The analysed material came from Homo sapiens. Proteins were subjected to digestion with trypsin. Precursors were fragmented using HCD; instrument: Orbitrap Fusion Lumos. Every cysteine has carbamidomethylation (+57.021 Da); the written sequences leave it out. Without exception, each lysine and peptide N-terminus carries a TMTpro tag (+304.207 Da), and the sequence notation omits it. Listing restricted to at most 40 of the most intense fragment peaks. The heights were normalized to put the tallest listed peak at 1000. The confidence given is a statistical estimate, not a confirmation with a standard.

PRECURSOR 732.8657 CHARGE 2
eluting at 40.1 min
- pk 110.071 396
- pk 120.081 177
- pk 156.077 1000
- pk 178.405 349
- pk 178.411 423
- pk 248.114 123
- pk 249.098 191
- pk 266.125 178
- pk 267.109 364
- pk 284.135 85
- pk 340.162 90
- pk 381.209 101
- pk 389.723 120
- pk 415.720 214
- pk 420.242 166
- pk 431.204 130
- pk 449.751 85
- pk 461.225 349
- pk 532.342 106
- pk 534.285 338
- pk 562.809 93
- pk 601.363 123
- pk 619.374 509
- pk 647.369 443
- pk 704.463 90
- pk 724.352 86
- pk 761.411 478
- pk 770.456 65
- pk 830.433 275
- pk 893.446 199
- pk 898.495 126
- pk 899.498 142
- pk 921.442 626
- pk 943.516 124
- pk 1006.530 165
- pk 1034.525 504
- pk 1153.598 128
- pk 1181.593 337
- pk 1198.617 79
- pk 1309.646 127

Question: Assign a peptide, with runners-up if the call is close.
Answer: DNINCLFQH [almost certain, 99%]

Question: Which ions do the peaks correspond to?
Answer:
m/z 110.071: Imm-H
m/z 120.081: Imm-F
m/z 156.077: y1+
m/z 266.125: y2-H2O+
m/z 267.109: y2-NH3+
m/z 284.135: y2+
m/z 420.242: b1+
m/z 431.204: y3+
m/z 534.285: b2+
m/z 619.374: a3+
m/z 647.369: b3+
m/z 724.352: prec-NH3++
m/z 761.411: b4+
m/z 893.446: a5+
m/z 921.442: b5+
m/z 1006.530: a6+
m/z 1034.525: b6+
m/z 1153.598: a7+
m/z 1181.593: b7+
m/z 1309.646: b8+

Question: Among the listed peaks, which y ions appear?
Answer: y1, y2 and y3.

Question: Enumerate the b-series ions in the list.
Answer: b1, b2, b3, b4, b5, b6, b7 and b8.